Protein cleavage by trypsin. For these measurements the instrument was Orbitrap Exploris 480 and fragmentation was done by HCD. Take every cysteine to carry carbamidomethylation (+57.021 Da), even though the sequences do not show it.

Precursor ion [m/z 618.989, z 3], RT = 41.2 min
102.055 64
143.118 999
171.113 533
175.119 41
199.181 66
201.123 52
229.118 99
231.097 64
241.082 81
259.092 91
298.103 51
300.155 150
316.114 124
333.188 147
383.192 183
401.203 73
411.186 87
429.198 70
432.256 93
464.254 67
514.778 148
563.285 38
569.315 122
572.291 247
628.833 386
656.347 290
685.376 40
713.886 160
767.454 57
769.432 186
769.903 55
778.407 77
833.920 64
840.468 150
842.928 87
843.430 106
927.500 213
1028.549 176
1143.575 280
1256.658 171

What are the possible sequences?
{"AVEEGILDTSALSHVGTR": "almost certain, 99%"}

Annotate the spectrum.
175.119: y1, 333.188: y3, 432.256: y4, 569.315: y5, 656.347: y6, 769.432: y7, 840.468: y8, 927.500: y9, 464.254: y9++, 1028.549: y10, 514.778: y10++, 1143.575: y11, 572.291: y11++, 1256.658: y12, 628.833: y12++, 685.376: y13++, 713.886: y14++, 778.407: y15++, 842.928: y16++, 171.113: b2, 300.155: b3, 429.198: b4, 563.285: y11-H2O++, 833.920: y16-H2O++, 411.186: b4-H2O, 143.118: a2, 401.203: a4, 201.123: int LS, 229.118: int VE, 231.097: int EE-CO, 241.082: int EE-H2O, 259.092: int EE, 298.103: int EEG-H2O, 316.114: int EEG, 102.055: Imm-E, 843.430: y16++ isotope

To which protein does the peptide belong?
Agmatinase (speB, D6B1E5, Streptomyces albidoflavus), residues 179 to 196.

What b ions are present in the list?
b2, b3 and b4.